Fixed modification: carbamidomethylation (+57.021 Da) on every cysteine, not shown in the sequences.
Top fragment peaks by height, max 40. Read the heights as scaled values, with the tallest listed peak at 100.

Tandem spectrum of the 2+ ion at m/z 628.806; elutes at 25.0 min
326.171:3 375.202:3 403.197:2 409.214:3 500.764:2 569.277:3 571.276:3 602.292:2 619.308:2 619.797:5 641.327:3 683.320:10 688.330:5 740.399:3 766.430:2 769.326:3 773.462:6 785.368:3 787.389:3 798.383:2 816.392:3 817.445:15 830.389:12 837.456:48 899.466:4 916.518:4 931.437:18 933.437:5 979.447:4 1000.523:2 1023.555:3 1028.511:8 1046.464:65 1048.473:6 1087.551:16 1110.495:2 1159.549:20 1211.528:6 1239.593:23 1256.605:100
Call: PIDTFNQYMK, firm
Bond coverage: 9 of 9
Residues whose order the peaks leave open: none
Peak assignments: [(1256.605, "parent"), (1046.464, "y8"), (1159.549, "y9"), (931.437, "y7"), (830.389, "y6"), (683.320, "y5"), (688.330, "b6"), (619.797, "parent-H2O(2+)"), (979.447, "b8"), (569.277, "y4"), (816.392, "b7"), (571.276, "y9-H2O(2+)"), (409.214, "b4-H2O"), (326.171, "b3"), (1110.495, "b9"), (798.383, "b7-H2O")]

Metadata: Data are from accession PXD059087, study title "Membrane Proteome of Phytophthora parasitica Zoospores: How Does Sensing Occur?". Source species: Phytophthora nicotianae. The protein sample was treated with trypsin for digestion. The mass spectrometer used for acquisition was timsTOF Pro.